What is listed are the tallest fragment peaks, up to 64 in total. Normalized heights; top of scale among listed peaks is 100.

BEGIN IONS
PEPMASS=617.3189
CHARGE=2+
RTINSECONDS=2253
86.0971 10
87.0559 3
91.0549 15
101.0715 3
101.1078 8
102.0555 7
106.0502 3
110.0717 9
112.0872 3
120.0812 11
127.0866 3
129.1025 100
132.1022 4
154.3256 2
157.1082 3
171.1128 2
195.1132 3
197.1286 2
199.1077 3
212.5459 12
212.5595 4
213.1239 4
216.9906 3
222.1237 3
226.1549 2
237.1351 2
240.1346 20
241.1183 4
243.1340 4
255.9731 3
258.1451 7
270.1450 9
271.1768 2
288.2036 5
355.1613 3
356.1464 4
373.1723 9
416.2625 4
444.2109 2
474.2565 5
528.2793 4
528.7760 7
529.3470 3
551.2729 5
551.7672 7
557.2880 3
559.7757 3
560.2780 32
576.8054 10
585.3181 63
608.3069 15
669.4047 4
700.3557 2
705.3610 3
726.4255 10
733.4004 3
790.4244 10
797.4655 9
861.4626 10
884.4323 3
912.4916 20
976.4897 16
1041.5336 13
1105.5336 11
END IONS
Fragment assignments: 132.1022 -> y1 +L, 288.2036 -> y2 +R, 416.2625 -> y3 +Q, 529.3470 -> y4 +I, 733.4004 -> y6 +GM[+15.9949], 790.4244 -> y7 +G, 861.4626 -> y8 +A, 976.4897 -> y9 +D, 1105.5336 -> y10 +E, 258.1451 -> b2 +KE, 373.1723 -> b3 +D, 444.2109 -> b4 +A, 551.7672 -> b10^2, 271.1768 -> y2-NH3, 669.4047 -> y6-CH4SO, 726.4255 -> y7-CH4SO, 797.4655 -> y8-CH4SO, 912.4916 -> y9-CH4SO, 1041.5336 -> y10-CH4SO, 240.1346 -> b2-H2O, 241.1183 -> b2-NH3, 355.1613 -> b3-H2O, 356.1464 -> b3-NH3, 101.1078 -> a1, 585.3181 -> prec-CH4SO^2, 608.3069 -> prec-H2O^2, 86.0971 -> Imm-L/I, 101.0715 -> Imm-Q, 102.0555 -> Imm-E, 112.0872 -> Imm-R-NH3
Peptide matches:
* KEDAGGM[+15.9949]IQRL, probability 99%
PTMs: oxidation on M7 | Elemental formula: C50H88N16O18S | Monoisotopic mass: 1232.6183 Da | Bond coverage: 9 of 10 | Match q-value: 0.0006 | Species: Homo sapiens | Measured neutral mass: 1232.623 Da | Stretches of unproven order: G6-M7

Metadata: Source species: Homo sapiens. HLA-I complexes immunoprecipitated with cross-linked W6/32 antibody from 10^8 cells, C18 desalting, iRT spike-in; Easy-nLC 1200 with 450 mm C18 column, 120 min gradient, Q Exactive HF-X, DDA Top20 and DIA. The sample: strain: HAP1; material: cultured cells; extract: HLA class I immunopeptides (W6/32 immunoprecipitation). Note that the peptides were measured with no protease digestion. Peptides were fragmented with HCD.